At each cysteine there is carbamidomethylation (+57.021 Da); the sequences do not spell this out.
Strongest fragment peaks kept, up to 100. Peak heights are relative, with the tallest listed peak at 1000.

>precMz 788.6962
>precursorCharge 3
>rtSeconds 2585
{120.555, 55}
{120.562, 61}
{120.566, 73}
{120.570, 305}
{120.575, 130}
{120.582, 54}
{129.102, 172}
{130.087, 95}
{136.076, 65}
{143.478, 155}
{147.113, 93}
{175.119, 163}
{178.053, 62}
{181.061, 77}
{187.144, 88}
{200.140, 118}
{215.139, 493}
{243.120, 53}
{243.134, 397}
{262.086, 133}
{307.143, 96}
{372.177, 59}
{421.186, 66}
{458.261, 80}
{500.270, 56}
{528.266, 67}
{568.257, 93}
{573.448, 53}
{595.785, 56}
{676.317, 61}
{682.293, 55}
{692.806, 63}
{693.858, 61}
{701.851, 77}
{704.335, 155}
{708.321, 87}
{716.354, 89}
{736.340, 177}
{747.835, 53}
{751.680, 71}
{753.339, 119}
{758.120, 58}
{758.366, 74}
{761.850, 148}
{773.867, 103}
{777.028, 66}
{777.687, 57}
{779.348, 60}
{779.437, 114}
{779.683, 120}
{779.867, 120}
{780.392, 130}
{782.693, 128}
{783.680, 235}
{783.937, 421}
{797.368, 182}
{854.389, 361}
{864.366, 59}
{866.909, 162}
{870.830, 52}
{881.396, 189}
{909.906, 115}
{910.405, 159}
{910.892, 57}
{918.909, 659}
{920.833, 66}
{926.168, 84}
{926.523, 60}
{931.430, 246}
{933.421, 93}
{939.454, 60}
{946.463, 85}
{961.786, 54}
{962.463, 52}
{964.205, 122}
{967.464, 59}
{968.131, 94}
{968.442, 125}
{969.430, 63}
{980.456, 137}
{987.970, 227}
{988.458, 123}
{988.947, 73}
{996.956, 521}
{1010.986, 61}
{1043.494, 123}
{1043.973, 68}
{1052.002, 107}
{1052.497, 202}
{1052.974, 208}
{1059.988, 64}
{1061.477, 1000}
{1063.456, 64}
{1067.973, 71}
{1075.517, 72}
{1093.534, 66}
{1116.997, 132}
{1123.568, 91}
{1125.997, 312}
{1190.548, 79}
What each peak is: 175.119 y(1), 676.317 y(5), 933.421 y(7), 595.785 y(9)^2, 716.354 y(11)^2, 773.867 y(12)^2, 866.909 y(13)^2, 931.430 y(14)^2, 987.970 y(15)^2, 1052.002 y(16)^2, 262.086 b(2), 1043.494 y(16)-17^2, 1116.997 y(17)-17^2, 782.693 precursor-18^3, 1052.497 y(16)^2 13C
Hits:
1. NM[Oxidation]QLEWDQLKEQENVCQR (confidence 90%)
Chemical formula: C97H154N30O35S2
Theoretical neutral mass: 2363.0634 Da
Explained intensity: 15%
Protein: Chromosome condensation protein dpy-27 (dpy-27, P48996)
Residues: 450-467
Protein's organism: Caenorhabditis elegans

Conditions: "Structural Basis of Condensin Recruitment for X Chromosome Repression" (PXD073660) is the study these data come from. Sample: Caenorhabditis elegans. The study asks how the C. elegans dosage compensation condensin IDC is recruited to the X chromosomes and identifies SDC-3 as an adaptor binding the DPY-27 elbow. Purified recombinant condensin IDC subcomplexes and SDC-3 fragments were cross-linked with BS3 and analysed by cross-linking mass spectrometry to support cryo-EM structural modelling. Recorded for this sample: treatment: BS3 cross-linking; dose: 0.5 mM BS3; extract: in-gel trypsin digest of cross-linked bands. Proteins were cut into peptides with trypsin. The mass spectrometer was Orbitrap Ascend.